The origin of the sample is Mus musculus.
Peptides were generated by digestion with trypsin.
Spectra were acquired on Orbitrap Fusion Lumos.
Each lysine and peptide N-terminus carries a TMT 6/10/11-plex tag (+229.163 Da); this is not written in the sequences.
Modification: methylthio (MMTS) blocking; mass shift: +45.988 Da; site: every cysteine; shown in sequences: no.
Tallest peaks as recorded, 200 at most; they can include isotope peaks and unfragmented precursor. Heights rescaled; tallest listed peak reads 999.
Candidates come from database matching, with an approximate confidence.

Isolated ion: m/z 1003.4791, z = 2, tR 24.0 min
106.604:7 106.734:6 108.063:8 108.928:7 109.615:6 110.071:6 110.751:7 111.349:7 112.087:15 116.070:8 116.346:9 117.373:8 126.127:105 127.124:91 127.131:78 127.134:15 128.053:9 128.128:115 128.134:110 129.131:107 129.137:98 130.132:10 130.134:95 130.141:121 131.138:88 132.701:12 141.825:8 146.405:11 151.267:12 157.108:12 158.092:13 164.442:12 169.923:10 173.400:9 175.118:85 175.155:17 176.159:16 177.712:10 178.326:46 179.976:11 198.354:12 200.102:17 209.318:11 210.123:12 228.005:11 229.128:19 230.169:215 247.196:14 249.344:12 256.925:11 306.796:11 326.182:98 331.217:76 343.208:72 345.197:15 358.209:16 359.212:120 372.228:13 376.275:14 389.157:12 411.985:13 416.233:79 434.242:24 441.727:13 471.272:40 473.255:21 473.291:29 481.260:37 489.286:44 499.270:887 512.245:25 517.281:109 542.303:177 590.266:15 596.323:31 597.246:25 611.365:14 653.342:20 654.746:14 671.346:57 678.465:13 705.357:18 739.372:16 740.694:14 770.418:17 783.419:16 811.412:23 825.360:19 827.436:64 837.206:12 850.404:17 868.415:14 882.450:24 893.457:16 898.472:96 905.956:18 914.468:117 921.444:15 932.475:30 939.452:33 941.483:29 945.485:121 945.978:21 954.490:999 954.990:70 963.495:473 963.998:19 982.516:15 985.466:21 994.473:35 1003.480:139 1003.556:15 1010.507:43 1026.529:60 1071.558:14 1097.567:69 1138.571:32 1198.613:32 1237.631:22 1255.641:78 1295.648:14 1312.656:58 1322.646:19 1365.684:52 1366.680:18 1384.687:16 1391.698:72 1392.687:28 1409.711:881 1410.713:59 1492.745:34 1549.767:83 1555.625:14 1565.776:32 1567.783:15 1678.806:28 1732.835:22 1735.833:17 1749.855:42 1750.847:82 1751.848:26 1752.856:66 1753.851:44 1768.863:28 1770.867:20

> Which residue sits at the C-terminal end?
R, that is, arginine.

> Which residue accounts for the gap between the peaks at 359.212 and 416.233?
The residue matching the gap of 57.021 is glycine (G), residue mass 57.021.

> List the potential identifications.
EGT(+79.97)PGGTAQAGVEAQPAR (prob. 99%)

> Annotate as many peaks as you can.
R-NH3 immonium 112.087 | reporter ion 126.127 | reporter ion 127.124 | reporter ion 127.131 | reporter ion 127.134 | reporter ion 128.128 | reporter ion 128.134 | reporter ion 129.131 | reporter ion 129.137 | reporter ion 130.132 | reporter ion 130.134 | reporter ion 130.141 | reporter ion 131.138 | y1-H2O 157.108 | y1-NH3 158.092 | y1 175.118 | AQ internal 200.102 | y2-NH3 229.128 | intact tag 230.169 | y3-NH3 326.182 | a1 331.217 | y3 343.208 | b1 359.212 | b2 416.233 | b3-H3PO4 499.270 | PGGTAQ internal 512.245 | y5 542.303 | b4-H3PO4 596.323 | b3 597.246 | b5-H3PO4 653.342 | y6 671.346 | y15^2 705.357 | y7 770.418 | b7-H3PO4 811.412 | y8 827.436 | b8-H3PO4 882.450 | y9 898.472 | p-H3PO4^2 954.490 | p-H3PO4^2 isotope 954.990 | p-H2O^2 994.473 | p^2 1003.480 | b9-H3PO4 1010.507 | y10 1026.529 | y11 1097.567 | b11-H3PO4 1138.571 | y12 1198.613 | b12-H3PO4 1237.631 | y13 1255.641 | y14 1312.656 | y15-H2O 1391.698 | y15 1409.711 | y15 isotope 1410.713 | y16-H3PO4 1492.745 | y17-H3PO4 1549.767 | b15-H3PO4 1565.776